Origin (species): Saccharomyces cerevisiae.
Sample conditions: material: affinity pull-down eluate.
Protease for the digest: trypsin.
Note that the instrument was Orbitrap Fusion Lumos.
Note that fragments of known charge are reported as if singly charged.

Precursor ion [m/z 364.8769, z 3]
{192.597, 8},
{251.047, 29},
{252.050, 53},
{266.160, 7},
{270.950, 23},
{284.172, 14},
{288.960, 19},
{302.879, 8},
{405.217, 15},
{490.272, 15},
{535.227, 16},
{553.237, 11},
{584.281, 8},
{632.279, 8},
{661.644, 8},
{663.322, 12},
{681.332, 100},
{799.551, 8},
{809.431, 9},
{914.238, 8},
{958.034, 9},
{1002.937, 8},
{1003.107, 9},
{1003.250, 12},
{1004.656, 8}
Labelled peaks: 284.172: y2+ +HK; 584.281: y5+ +NGE; 681.332: y6+ +P; 809.431: y7+ +K; 405.217: y7++; 490.272: y9++ +GI; 266.160: y2-H2O+; 663.322: y6-H2O+; 535.227: int. PNGEH
Possible peptides:
  IGIKPNGEHK | 99%
Modified residues: none
Molecular formula: C48H81N15O14
Monoisotopic mass: 1091.6087 Da
Precursor error: +0.1 ppm
Matched intensity: 46%
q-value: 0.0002
Protein match: Long-chain-fatty-acid--CoA ligase 3 (FAA3, P39002)
Protein positions: 119-128
Protein's organism: Saccharomyces cerevisiae
Precursor neutral mass: 1091.609 Da